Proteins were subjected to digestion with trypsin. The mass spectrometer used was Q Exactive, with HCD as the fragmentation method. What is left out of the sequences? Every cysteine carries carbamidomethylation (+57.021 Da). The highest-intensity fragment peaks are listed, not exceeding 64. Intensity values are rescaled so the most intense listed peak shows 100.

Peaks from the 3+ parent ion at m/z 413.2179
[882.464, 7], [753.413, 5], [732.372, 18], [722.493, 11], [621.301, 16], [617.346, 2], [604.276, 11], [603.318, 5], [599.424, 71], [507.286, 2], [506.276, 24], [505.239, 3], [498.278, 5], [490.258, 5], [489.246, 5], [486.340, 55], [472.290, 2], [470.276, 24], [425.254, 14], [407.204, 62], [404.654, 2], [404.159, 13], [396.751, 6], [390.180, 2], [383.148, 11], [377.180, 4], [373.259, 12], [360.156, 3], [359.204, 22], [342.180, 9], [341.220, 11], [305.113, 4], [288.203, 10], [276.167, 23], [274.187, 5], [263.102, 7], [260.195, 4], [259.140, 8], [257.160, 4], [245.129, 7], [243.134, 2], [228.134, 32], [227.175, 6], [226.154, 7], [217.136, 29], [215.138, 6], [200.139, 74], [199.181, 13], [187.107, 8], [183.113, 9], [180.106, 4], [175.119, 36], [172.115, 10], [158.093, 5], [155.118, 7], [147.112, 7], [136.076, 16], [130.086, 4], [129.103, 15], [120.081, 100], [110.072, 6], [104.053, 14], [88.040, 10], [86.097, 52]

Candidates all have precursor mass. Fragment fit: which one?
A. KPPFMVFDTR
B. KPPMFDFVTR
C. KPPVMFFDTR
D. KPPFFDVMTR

Answer: D
How many b and y ions does each candidate match? 4 for A, 3 for B, 3 for C and 9 for D.

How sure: 99%
Peaks accounted for: y(1) (175.119) | y(2) (276.167) | y(3) (407.204) | y(4) (506.276) | y(5) (621.301) | b(2) (226.154) | b(4) (470.276) | b(5) (617.346) | b(6) (732.372) | y(1)-NH3 (158.093) | y(2)-NH3 (259.140) | y(3)-NH3 (390.180) | y(4)-NH3 (489.246) | y(4)-NH3 2+ (245.129) | y(5)-NH3 (604.276) | internal PPF (342.180) | D immonium (88.040) | M immonium (104.053) | F immonium (120.081)